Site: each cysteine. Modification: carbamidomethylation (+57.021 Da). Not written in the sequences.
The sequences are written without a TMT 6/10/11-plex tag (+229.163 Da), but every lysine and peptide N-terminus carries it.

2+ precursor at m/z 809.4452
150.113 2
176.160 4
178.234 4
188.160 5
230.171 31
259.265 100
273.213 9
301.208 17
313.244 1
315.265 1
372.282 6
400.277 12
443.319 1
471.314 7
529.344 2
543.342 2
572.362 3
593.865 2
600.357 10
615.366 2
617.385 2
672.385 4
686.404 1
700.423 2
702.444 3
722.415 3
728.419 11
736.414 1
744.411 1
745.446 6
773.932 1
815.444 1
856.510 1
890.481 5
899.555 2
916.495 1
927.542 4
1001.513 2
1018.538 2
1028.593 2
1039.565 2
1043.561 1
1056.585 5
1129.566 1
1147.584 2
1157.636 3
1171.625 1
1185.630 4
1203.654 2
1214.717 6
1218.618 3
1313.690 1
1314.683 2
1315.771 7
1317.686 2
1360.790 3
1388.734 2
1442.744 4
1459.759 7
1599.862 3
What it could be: {"AVAEQKEEQGA": "99%"}
Modifications: only the fixed ones
Molecular formula: C63[13C]8H118N16[15N]2O24
Calculated monoisotopic mass: 1616.8775 Da
Mass error: -1.0 ppm
Share of listed intensity explained: 43%
Bond coverage: 9 of 10
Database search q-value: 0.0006
Protein: Large ribosomal subunit protein uL10 (rplJ, P42923)
Taxon: Bacillus subtilis
Measured neutral mass: 1616.876 Da
Residues whose order the peaks leave open: G10-A11
Marked peaks:
150.113 2 unassigned
176.160 4 unassigned
178.234 4 unassigned
188.160 5 unassigned
230.171 31 tag ion
259.265 100 unassigned
273.213 9 a1
301.208 17 b1
313.244 1 unassigned
315.265 1 unassigned
372.282 6 a2
400.277 12 b2
443.319 1 a3
471.314 7 b3
529.344 2 unassigned
543.342 2 b6^2
572.362 3 a4
593.865 2 unassigned
600.357 10 b4
615.366 2 internal EQK
617.385 2 unassigned
672.385 4 b8^2
686.404 1 internal AEQK
700.423 2 a5
702.444 3 unassigned
722.415 3 unassigned
728.419 11 b5
736.414 1 b9^2
744.411 1 internal EQKE
745.446 6 unassigned
773.932 1 unassigned
815.444 1 unassigned
856.510 1 unassigned
890.481 5 y6
899.555 2 unassigned
916.495 1 unassigned
927.542 4 unassigned
1001.513 2 y7-NH3
1018.538 2 y7
1028.593 2 unassigned
1039.565 2 unassigned
1043.561 1 unassigned
1056.585 5 unassigned
1129.566 1 y8-H2O
1147.584 2 y8
1157.636 3 unassigned
1171.625 1 unassigned
1185.630 4 unassigned
1203.654 2 unassigned
1214.717 6 b7
1218.618 3 y9
1313.690 1 unassigned
1314.683 2 unassigned
1315.771 7 unassigned
1317.686 2 y10
1360.790 3 unassigned
1388.734 2 unassigned
1442.744 4 unassigned
1459.759 7 unassigned
1599.862 3 unassigned

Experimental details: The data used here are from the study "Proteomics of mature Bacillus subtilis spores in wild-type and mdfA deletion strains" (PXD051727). This one is from Bacillus subtilis PY79. Recorded for this sample: strain: PY79; material: mature spores; extract: high pH reversed-phase peptide fraction; fraction: 1. The peptides come from proteins digested with trypsin. The peptides were measured on Orbitrap Fusion.